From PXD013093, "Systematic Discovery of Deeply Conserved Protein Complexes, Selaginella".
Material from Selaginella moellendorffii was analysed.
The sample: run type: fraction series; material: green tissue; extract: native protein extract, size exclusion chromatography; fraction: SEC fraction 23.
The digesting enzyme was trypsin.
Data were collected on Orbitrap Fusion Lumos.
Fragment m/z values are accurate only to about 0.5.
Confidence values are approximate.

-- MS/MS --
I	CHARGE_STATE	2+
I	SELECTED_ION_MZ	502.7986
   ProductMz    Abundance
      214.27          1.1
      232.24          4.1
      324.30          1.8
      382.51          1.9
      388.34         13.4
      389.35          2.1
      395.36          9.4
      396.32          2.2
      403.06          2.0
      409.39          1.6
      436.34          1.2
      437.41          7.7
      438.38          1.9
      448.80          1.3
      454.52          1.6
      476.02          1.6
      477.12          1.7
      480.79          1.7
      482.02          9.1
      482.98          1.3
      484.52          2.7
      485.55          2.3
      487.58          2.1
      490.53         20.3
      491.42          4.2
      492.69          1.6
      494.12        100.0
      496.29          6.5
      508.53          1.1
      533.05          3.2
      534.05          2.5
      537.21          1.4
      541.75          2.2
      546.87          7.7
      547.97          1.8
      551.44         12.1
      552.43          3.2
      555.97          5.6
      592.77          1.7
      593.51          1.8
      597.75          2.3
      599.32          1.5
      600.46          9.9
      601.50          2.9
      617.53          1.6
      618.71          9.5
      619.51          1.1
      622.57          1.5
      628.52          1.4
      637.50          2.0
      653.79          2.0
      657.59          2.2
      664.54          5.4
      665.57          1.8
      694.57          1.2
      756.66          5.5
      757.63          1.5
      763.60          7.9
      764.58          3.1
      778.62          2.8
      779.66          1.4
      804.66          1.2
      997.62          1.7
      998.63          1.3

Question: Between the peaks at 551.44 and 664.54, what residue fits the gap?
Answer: The spacing of 113.10 matches leucine or isoleucine (L/I), whose residue mass is 113.08.

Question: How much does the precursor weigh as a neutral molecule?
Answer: It comes to 1003.583 Da, via (m/z − 1.00728) × 2.

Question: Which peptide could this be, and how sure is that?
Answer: QIVLYGVGR
Certainty: firm
Competing matches: none

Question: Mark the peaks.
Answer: 232.24: y2, 388.34: y4, 389.35: y4 iso1, 437.41: b4-NH3, 438.38: b4-NH3 iso1, 494.12: p-H2O++, 551.44: y5, 552.43: y5 iso1, 600.46: b5-NH3, 601.50: b5-NH3 iso1, 657.59: b6-NH3, 664.54: y6, 665.57: y6 iso1, 756.66: b7-NH3, 757.63: b7-NH3 iso1, 763.60: y7, 764.58: y7 iso1

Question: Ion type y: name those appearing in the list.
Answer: y2, y4, y5, y6 and y7.

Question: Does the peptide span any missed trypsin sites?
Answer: No missed sites.

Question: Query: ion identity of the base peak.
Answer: The annotation at m/z 494.12 is p-H2O++, which stands for the whole peptide after loss of water.